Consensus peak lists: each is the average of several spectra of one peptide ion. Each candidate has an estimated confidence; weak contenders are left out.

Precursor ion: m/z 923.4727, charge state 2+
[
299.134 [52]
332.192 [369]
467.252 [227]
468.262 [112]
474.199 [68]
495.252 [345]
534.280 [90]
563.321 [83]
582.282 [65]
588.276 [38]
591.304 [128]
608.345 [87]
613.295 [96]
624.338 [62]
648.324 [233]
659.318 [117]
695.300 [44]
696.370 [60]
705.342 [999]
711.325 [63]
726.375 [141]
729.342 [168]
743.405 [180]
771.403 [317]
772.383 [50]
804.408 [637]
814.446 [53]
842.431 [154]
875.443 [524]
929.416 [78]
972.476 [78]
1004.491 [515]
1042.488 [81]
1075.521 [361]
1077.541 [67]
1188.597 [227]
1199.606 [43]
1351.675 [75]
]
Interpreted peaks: 332.192 is b3 | 467.252 is a4 | 468.262 is a4 M+1 | 474.199 is int FYY | 495.252 is b4 | 534.280 is y6 | 591.304 is y7 | 648.324 is y8 | 705.342 is y9 | 743.405 is a6 | 771.403 is b6 | 804.408 is y10 | 814.446 is a7 | 842.431 is b7 | 875.443 is y11 | 1004.491 is y12 | 1075.521 is y13 | 1188.597 is y14 | 1351.675 is y15
Top hit: ALFYYLAEAVGGGSASAAK
Match confidence: confident, 99%
Chemical formula: C85H128N20O26
Residues the ladder does not order: A1-F3, S14-K19

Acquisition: Biological source: Zea mays. Fragmentation was done with CID.